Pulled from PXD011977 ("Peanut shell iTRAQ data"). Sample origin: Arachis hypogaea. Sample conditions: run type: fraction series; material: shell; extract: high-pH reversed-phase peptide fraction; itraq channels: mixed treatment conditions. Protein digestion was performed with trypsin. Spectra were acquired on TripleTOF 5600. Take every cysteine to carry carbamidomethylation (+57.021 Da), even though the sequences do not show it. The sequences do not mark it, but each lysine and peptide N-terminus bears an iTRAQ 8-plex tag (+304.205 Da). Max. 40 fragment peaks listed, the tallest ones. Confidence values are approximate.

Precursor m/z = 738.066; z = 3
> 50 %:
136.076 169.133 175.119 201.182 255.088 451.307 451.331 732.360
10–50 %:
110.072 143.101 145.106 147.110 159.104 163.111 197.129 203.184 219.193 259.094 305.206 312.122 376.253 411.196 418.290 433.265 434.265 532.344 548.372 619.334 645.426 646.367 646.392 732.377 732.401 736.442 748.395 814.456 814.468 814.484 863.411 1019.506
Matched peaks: {"imm(Y)": 136.076, "y1": 175.119, "b1": 376.253, "b2": 433.265, "b3": 532.344, "b4": 646.392, "y6": 732.360, "p-NH3^3": 732.377, "b6-H2O": 814.468, "y7": 863.411, "y9": 1019.506}
Best candidate: AGVNVSVVYGVMPPEAYR
Match confidence: 90%
Molecular formula: C93[13C]7H158N25[15N]O28S
Bond coverage: 8 of 17
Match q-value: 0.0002
Species: Arachis hypogaea
Neutral mass: 2211.176 Da
Residues whose order the peaks leave open: V5-Y9, G10-V11, P13-Y17